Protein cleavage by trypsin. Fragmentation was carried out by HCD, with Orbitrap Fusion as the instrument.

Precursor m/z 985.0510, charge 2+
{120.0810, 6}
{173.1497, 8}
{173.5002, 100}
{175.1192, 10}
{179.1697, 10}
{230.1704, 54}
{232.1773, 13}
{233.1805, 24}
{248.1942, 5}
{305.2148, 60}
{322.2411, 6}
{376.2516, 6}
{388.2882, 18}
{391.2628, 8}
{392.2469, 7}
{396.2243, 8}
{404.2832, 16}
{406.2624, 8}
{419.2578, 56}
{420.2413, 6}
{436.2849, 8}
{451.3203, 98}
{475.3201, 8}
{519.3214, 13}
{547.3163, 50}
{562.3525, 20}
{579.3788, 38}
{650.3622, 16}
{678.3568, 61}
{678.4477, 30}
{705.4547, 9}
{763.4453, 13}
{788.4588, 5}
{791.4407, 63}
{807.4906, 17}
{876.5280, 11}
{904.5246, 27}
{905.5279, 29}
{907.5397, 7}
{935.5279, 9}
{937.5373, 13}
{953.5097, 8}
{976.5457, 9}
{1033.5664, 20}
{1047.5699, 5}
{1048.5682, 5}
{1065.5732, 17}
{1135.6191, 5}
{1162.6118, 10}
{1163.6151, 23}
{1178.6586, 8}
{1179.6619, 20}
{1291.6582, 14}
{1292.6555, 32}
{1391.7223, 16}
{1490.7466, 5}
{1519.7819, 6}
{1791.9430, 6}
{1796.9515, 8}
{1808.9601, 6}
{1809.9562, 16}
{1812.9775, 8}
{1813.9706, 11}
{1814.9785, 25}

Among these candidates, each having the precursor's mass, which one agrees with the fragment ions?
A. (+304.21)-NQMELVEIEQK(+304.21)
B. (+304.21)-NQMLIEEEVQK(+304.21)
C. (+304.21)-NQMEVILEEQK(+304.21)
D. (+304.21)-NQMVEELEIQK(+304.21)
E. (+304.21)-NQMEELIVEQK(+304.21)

Candidate B, (+304.21)-NQMLIEEEVQK(+304.21). Count the b and y ions that match: 5 for A, 14 for B, 5 for C, 5 for D and 7 for E.

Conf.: secure, 99%
Labelled peaks: 451.3203 [y1], 579.3788 [y2], 678.4477 [y3], 807.4906 [y4], 1065.5732 [y6], 1178.6586 [y7], 419.2578 [b1], 547.3163 [b2], 678.3568 [b3], 791.4407 [b4], 904.5246 [b5], 1033.5664 [b6], 1162.6118 [b7], 1291.6582 [b8], 562.3525 [y2-NH3], 1047.5699 [y6-H2O], 391.2628 [a1], 519.3214 [a2], 650.3622 [a3], 763.4453 [a4], 876.5280 [a5], 976.5457 [p-NH3++], 305.2148 [intact tag], 905.5279 [b5 M+1], 1048.5682 [y6-H2O M+1]